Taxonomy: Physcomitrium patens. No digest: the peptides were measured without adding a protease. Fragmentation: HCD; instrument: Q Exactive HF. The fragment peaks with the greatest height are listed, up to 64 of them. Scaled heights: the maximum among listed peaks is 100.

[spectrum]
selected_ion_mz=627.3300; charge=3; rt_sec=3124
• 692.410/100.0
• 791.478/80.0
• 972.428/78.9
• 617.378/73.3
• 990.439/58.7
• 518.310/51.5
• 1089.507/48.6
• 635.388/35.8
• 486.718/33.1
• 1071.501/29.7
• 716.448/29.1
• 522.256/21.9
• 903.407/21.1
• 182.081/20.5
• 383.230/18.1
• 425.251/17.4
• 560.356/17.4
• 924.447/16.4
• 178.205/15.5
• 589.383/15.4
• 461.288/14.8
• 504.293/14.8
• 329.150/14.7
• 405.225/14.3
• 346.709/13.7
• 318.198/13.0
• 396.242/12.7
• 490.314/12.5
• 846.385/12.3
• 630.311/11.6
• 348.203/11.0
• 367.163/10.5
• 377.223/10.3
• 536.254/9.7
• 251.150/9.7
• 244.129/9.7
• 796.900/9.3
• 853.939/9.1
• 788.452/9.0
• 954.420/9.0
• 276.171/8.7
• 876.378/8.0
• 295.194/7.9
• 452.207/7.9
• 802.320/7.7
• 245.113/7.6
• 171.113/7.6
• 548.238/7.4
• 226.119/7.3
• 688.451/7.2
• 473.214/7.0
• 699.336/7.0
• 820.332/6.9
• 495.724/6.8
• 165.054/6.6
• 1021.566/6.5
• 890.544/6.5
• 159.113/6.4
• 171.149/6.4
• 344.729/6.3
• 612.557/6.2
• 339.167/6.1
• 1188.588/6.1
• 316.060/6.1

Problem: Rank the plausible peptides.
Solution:
* GLDKSESEGSVVGPLHLVG (prob. 0.99)

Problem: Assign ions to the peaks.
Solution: y7+ (692.41), y8+ (791.48), b10-H2O+ (972.43), b10+ (990.44), b11+ (1089.51), y6+ (635.39), b10-H2O++ (486.72), b11-H2O+ (1071.50), b9+ (903.41), y4+ (425.25), int PLHLV (560.36), int PLHL (461.29), int GPLH (405.23), y7++ (346.71), y6++ (318.20), y8++ (396.24), b8+ (846.39), b6+ (630.31), int PLH (348.20), b11-H2O++ (536.25), int LH (251.15), int DK (244.13), b16++ (796.90), b9++ (452.21), b2+ (171.11), b7-H2O+ (699.34), b10++ (495.72), y9+ (890.54)

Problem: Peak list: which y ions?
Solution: y4, y6, y7, y8 and y9.

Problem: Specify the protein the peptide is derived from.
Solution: 4-hydroxyphenylpyruvate dioxygenase (LOC112279802, A9RPY0), residues 2 to 20.

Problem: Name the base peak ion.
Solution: The peak at m/z 692.410 is assigned to y7+, which represents the last 7 residues (GPLHLVG), charge 1+.